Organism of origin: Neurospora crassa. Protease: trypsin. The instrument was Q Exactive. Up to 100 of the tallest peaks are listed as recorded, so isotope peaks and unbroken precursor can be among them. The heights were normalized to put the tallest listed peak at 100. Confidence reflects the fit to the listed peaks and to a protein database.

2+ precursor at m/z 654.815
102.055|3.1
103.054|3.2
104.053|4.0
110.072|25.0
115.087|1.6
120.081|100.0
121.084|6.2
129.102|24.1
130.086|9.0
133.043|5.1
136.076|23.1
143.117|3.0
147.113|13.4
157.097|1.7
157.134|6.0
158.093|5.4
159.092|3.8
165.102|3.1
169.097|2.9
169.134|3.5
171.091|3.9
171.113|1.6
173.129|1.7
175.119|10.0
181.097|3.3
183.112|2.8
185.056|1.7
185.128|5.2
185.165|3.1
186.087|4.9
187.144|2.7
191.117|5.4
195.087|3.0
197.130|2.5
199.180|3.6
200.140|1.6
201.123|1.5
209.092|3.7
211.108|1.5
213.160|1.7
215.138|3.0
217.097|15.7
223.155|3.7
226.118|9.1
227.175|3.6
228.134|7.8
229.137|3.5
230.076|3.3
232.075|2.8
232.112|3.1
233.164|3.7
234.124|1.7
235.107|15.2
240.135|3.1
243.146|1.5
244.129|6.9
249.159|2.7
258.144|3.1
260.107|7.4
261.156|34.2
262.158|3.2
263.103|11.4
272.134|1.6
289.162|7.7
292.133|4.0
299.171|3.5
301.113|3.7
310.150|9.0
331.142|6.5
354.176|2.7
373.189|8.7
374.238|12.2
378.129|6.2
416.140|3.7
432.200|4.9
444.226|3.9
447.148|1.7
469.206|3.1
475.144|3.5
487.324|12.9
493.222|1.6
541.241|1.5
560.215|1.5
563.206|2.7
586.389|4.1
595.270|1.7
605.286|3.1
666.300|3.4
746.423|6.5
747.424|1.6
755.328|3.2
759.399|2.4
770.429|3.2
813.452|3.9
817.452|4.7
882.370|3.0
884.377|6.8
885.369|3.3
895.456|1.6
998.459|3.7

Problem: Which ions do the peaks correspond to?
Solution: 147.113 is y1 +K, 261.156 is y2 +N, 374.238 is y3 +I, 487.324 is y4 +L, 586.389 is y5 +V, 746.423 is y6 +C[+57.0215], 817.452 is y7 +A, 263.103 is b2 +FD, 378.129 is b3 +D, 563.206 is b5 +NA, 129.102 is y1-H2O, 130.086 is y1-NH3, 243.146 is y2-H2O, 244.129 is y2-NH3, 475.144 is b4-NH3, 235.107 is a2, 301.113 is internal-DNA, 331.142 is internal-AC[+57.0215]V, 373.189 is internal-C[+57.0215]VL, 416.140 is internal-DDNA, 444.226 is internal-AC[+57.0215]VL, 120.081 is immonium F, 133.043 is immonium C(cam), 121.084 is immonium F isotope, 262.158 is y2 isotope, 747.424 is y6 isotope

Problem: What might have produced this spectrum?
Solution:
1. FDDNAC[+57.0215]VLINK - 0.99